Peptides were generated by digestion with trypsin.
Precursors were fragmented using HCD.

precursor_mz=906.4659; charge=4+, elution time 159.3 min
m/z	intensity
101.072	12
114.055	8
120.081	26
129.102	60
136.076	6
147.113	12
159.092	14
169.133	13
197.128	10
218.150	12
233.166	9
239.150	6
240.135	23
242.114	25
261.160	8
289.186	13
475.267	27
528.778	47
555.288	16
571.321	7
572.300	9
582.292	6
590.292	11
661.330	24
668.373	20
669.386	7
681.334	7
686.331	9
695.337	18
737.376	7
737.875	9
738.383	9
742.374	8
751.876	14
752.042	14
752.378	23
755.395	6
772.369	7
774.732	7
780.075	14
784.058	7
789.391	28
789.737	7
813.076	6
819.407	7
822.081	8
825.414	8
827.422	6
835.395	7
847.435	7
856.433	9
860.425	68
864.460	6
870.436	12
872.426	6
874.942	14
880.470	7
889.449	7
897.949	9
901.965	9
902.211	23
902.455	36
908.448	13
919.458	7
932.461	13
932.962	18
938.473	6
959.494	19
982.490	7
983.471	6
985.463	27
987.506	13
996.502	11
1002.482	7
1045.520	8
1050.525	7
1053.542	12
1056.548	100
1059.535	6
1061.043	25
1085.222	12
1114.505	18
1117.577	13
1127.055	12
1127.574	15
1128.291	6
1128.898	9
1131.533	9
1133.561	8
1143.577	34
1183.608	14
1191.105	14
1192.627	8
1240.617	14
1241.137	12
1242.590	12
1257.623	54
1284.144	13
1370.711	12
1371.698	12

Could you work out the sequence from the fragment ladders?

Precursor record: m/z 906.4659 | charge 4+ | neutral mass 3621.834 Da.

The y ladder begins at 19.018 (water plus a proton) and is read from the C-terminus:
y1 147.113: +128.095 = K
y2 218.150: +71.037 = A
y3 289.186: +71.036 = A
y4 475.267: +186.081 = W
y5 590.292: +115.025 = D
y6 661.330: +71.038 = A
y7 789.391: +128.061 = Q
y8 860.425: +71.034 = A
y9 959.494: +99.069 = V
y10 1056.548: +97.054 = P
y11 1143.577: +87.029 = S
y12 1257.623: +114.046 = N
y13 1370.711: +113.088 = L/I
From: last y ion; to: whole peptide (MH+); difference: 2252.13 = a stretch of undetermined residues

b ions: N-terminus first, starting mass one proton (1.007):
b1 114.055: +113.048 = A with the terminal +42.01
b2 242.114: +128.059 = Q
b? 555.288: +313.174 = a stretch of undetermined residues
b? 668.373: +113.085 = L/I
b? 755.395: +87.022 = S
b? 870.436: +115.041 = D
b? 985.463: +115.027 = D
b? 1114.505: +129.042 = E
b? 1242.590: +128.085 = K

From b 1242.590, y 1370.711 and the neutral mass: 1010.55 = a stretch of undetermined residues

Result: [Acetyl]-AQ<gap 313.174>LSDDEK<gap 1010.55>LNSPVAQADWAAK, incomplete where a mass is shown. Each L may be isoleucine.

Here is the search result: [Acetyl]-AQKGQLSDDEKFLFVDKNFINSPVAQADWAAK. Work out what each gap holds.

- KGQ: calculated 313.175, observed 313.174
- FLFVDKNF: calculated 1010.523, observed 1010.55
Whole peptide: calculated 3621.810 Da, measured 3621.834.

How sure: confident, 99%
What each peak is: 101.072 = imm. Q; 114.055 = b1; 120.081 = imm. F; 129.102 = y1-18; 147.113 = y1; 159.092 = imm. W; 169.133 = PV-28 internal; 197.128 = PV internal; 218.150 = y2; 233.166 = FL-28 internal; 242.114 = b2; 261.160 = FL internal; 289.186 = y3; 475.267 = y4; 528.778 = y10^2; 555.288 = b5; 572.300 = y11^2; 582.292 = PVAQAD internal; 590.292 = y5; 661.330 = y6; 668.373 = b6; 686.331 = b12-18^2; 695.337 = b12^2; 738.383 = b7-17; 751.876 = b13^2; 752.378 = b13^2 isotope; 755.395 = b7; 772.369 = y7-17; 789.391 = y7; 825.414 = b14^2; 827.422 = b21^3; 856.433 = b22^3; 860.425 = y8; 870.436 = b8; 874.942 = b15^2; 880.470 = y16^2; 901.965 = precursor-18^4; 902.211 = precursor-17^4; 902.455 = precursor-17^4 isotope; 932.461 = b16^2; 932.962 = b16^2 isotope; 959.494 = y9; 985.463 = b9; 987.506 = y18^2; 996.502 = b17^2; 1053.542 = b18^2; 1056.548 = y10; 1061.043 = y19^2; 1085.222 = y29^3; 1114.505 = b10; 1117.577 = y20^2; 1127.055 = b19^2; 1143.577 = y11; 1183.608 = b20^2; 1191.105 = y21^2; 1240.617 = b21^2; 1242.590 = b11; 1257.623 = y12; 1284.144 = b22^2; 1370.711 = y13